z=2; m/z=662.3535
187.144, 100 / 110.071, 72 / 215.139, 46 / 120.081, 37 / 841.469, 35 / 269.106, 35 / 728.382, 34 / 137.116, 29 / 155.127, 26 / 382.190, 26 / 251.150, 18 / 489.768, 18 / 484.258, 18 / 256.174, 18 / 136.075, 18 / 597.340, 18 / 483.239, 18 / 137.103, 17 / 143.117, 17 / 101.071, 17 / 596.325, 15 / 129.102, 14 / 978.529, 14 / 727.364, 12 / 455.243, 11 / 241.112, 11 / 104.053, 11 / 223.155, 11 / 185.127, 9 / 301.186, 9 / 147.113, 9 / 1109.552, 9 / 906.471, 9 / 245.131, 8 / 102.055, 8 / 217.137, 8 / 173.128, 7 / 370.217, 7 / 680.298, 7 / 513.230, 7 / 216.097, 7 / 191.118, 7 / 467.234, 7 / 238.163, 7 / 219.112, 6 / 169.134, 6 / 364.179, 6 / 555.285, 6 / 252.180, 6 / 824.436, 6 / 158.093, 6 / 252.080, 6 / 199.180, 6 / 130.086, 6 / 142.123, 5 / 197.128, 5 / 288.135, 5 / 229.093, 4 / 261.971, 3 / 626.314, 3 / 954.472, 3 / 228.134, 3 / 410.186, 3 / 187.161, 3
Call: TIMHLMINNTK(+8)
Confidence in the match: high, 99%
Not ruled out: n/a
Formula: C50[13C]6H98N14[15N]2O16S2 | Calculated monoisotopic mass: 1322.6930 Da | Precursor error: -0.4 ppm | Intensity explained: 73% | Cleavages seen: 9 of 10 | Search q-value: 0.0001 | Order taken from the database: T1-I2
Labelled peaks: immonium M at 104.053, immonium H at 110.071, y1-H2O at 137.116, y1 at 155.127, a2 at 187.144, b2-H2O at 197.128, b2 at 215.139, int. NT at 216.097, int. IM-CO at 217.137, int. HL-CO at 223.155, int. IN at 228.134, int. NN at 229.093, y2-H2O at 238.163, int. MH-CO at 241.112, int. IM at 245.131, int. HL at 251.150, y2 at 256.174, int. MH at 269.106, b6++ at 364.179, y3 at 370.217, int. IMH at 382.190, a4 at 455.243, y4-NH3 at 467.234, b4 at 483.239, y4 at 484.258, y8++ at 489.768, int. MHLM at 513.230, y9++ at 555.285, b5 at 596.325, y5 at 597.340, b6 at 727.364, y6 at 728.382, y7-NH3 at 824.436, y7 at 841.469, b8 at 954.472, y8 at 978.529, y9 at 1109.552

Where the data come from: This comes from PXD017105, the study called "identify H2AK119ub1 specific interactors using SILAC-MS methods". This sample is of Homo sapiens origin. Experimental condition: strain: HEK293T; material: nuclear extract pull-down; extract: mononucleosome pull-down, in-gel digest; bait: H2AK119ub1 mononucleosome and unmodified H2A mononucleosome mixed. The digest was prepared with trypsin. The mass spectrometer used was Q Exactive, with HCD as the fragmentation method.